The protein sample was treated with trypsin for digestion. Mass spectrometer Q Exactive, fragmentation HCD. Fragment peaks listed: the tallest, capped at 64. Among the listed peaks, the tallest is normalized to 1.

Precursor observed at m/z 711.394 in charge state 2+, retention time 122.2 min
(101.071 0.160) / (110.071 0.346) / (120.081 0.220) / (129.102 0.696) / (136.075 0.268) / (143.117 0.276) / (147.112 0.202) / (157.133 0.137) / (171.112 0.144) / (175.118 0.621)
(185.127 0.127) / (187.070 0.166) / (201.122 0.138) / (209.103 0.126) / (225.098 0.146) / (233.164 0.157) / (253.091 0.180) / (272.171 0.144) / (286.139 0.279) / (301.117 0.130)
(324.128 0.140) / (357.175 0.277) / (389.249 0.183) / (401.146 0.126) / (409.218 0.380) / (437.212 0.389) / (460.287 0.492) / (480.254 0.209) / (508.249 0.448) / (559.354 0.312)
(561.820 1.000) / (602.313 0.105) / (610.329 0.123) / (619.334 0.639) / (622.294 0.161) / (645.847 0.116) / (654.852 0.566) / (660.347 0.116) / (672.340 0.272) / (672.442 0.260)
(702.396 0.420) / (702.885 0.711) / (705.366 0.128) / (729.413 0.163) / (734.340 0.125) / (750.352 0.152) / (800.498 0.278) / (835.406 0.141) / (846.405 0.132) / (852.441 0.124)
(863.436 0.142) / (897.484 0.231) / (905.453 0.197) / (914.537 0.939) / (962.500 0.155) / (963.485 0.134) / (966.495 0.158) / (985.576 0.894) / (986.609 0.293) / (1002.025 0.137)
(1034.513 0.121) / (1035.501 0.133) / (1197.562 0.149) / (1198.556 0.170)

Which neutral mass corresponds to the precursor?
(m/z − 1.00728) × 2 = 1420.773 Da.

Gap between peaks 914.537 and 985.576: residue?
The observed gap, 71.039, agrees with the residue mass of alanine (A), 71.037.

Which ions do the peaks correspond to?
- y1, 175.118
- y3, 389.249
- y4, 460.287
- y5, 559.354
- y6, 672.442
- y7, 800.498
- y8, 914.537
- y9, 985.576
- y10^2, 561.820
- y11^2, 619.334
- y12^2, 654.852
- b2, 185.127
- b4, 437.212
- b5, 508.249
- b6, 622.294
- b7, 750.352
- b8, 863.436
- b9, 962.500
- y11-H2O^2, 610.329
- y12-H2O^2, 645.847
- b8-NH3, 846.405
- a2, 157.133
- a4, 409.218
- a5, 480.254
- parent-H2O^2, 702.396
- parent-NH3^2, 702.885
- internal VA-CO, 143.117
- internal VA, 171.112
- internal AD, 187.070
- internal HA, 209.103
- internal DH-CO, 225.098
- internal DH, 253.091
- internal ADH, 324.128
- immonium Q, 101.071
- immonium H, 110.071

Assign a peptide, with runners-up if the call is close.
IADHANQLVATIR, 99%

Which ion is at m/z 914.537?
The peak at m/z 914.537 is the ion y8, which here means the last 8 residues (NQLVATIR), charge 1+.